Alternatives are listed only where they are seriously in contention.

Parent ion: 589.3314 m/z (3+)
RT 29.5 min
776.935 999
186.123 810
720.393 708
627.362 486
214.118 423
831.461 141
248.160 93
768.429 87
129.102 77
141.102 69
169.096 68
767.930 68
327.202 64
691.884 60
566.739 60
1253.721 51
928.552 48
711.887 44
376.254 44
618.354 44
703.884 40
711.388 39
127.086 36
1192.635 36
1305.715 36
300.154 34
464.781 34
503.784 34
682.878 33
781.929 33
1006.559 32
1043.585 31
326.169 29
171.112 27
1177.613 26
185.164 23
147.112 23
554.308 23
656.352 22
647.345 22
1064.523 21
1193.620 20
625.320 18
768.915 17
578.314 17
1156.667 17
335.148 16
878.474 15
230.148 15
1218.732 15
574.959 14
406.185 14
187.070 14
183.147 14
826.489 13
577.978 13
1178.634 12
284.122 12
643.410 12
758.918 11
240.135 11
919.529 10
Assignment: NVIGEPIDERGPIKTK - confident
Chemical formula: C77H132N22O25
Monoisotopic mass: 1764.9734 Da
Mass error: -0.6 ppm
Bonds covered: 11 of 15
Protein match: ATP synthase F(1) complex subunit beta, mitochondrial (ATP5F1B, P06576)
Position in protein: 146-161
Taxon: Homo sapiens
Stretches of unproven order: N1-V2, E9-R10, G11-I13
Fragment ions: 147.112 (y1), 248.160 (y2), 376.254 (y3), 643.410 (y6), 928.552 (y8), 464.781 (y8 2+), 1043.585 (y9), 1156.667 (y10), 1253.721 (y11), 627.362 (y11 2+), 691.884 (y12 2+), 720.393 (y13 2+), 776.935 (y14 2+), 214.118 (b2), 327.202 (b3), 129.102 (y1-H2O), 230.148 (y2-H2O), 618.354 (y11-H2O 2+), 682.878 (y12-H2O 2+), 711.388 (y13-H2O 2+), 711.887 (y13-NH3 2+), 767.930 (y14-H2O 2+), 768.429 (y14-NH3 2+), 186.123 (a2), 171.112 (int(IG)), 187.070 (int(GE)), 284.122 (int(GEP)), 300.154 (int(IGE)), 326.169 (int(PID))

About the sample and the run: Sample organism: Homo sapiens. Fragmentation: HCD.